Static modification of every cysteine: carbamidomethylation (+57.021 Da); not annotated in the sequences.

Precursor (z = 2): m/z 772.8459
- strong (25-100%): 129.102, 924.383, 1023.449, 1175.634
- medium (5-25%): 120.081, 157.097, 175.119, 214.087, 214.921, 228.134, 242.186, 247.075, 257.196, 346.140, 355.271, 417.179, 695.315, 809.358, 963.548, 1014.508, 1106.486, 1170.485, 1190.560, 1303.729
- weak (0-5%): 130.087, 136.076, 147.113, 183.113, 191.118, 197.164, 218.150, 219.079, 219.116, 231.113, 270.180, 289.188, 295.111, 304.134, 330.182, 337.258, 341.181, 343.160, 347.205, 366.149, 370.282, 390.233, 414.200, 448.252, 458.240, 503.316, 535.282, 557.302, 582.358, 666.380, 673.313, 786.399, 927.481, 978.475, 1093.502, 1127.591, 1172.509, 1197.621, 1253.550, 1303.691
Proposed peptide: GVAFM(ox)VDNCSTTAR
Confidence: 99%
Mods: oxidation on M5
Elemental formula: C62H101N19O23S2
Precursor error: +0.9 ppm
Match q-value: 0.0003
Neutral mass: 1543.677 Da
Residues whose order the peaks leave open: G1-V2, T12-A13
Matched peaks:
mz,ion
129.102,a2+
924.383,y8+
1023.449,y9+
228.134,b3+
157.097,b2+
809.358,y7+
1106.486,y10-CH4SO+
120.081,immonium F
175.119,y1+
1170.485,y10+
695.315,y6+
295.111,internal FM(ox)
347.205,y3+
535.282,y5+
366.149,internal AFM(ox)
448.252,y4+
1253.550,y11-CH4SO+
458.240,b5-CH4SO+

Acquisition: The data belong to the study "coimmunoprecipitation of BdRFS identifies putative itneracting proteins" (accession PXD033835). Sample: Brachypodium distachyon. Experimental condition: material: leaf; health: healthy; extract: co-immunoprecipitation eluate, in-gel trypsin digest. Peptides were generated by digestion with trypsin. Measured on Q Exactive HF. The peak lists were processed by MaxQuant, which moves fragments of known charge to their 1+ m/z.